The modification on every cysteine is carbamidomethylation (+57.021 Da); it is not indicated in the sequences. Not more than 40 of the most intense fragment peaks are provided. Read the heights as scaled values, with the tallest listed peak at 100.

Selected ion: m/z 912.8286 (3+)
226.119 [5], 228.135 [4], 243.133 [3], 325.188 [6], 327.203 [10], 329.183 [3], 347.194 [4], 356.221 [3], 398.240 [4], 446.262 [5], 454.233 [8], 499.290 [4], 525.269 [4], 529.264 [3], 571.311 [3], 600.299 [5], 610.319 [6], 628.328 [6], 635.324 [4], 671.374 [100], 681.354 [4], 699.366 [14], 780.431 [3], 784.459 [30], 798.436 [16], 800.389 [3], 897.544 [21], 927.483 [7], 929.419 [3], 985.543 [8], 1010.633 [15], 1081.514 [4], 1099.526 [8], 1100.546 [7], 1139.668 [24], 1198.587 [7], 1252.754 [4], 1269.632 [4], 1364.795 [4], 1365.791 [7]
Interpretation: VVQATEAVEGDVATNIELLIPQVEAK
Probability correct: 99%
Mods: none; Error: +1.7 ppm; Bonds covered: 18 of 25; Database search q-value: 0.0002; Taxon: Sordaria macrospora; Neutral mass: 2735.464 Da
Peak identities:
226.119 [5] [int PQ], 228.135 [4] [int VQ], 243.133 [3] [int IE], 325.188 [6] [int PQV], 327.203 [10] [b3+], 329.183 [3] [y3-H2O+], 347.194 [4] [y3+], 356.221 [3] [int IEL], 398.240 [4] [b4+], 446.262 [5] [y4+], 454.233 [8] [int PQVE], 499.290 [4] [b5+], 525.269 [4] [int PQVEA], 529.264 [3] [?], 571.311 [3] [?], 600.299 [5] [?], 610.319 [6] [b6-H2O+], 628.328 [6] [b6+], 635.324 [4] [?], 671.374 [100] [y6+], 681.354 [4] [b7-H2O+], 699.366 [14] [b7+], 780.431 [3] [b8-H2O+], 784.459 [30] [y7+], 798.436 [16] [b8+], 800.389 [3] [?], 897.544 [21] [y8+], 927.483 [7] [b9+], 929.419 [3] [?], 985.543 [8] [?], 1010.633 [15] [y9+], 1081.514 [4] [b11-H2O+], 1099.526 [8] [b11+], 1100.546 [7] [?], 1139.668 [24] [y10+], 1198.587 [7] [b12+], 1252.754 [4] [y11+], 1269.632 [4] [b13+], 1364.795 [4] [?], 1365.791 [7] [?]

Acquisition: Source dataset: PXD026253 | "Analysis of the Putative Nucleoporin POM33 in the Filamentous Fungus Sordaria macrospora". The sample was sourced from Sordaria macrospora. Mycelium grown 3 d in liquid BMM; anti-TagRFP-T immunoprecipitation on Protein G Dynabeads; SDS-PAGE, lanes cut into 4 pieces, tryptic in-gel digestion, C18 StageTips; nanoLC C18 94 min gradient, Q Exactive HF, top10 HCD DDA; MaxQuant LFQ. The sample: material: mycelium; medium: biomalt maize medium (BMM), liquid; time: 3 days growth; extract: anti-TagRFP-T pulldown, in-gel tryptic digest. Digestion was done with trypsin. The mass spectrometer used for acquisition was Q Exactive HF. The peak lists were processed by MaxQuant, which moves fragments of known charge to their 1+ m/z.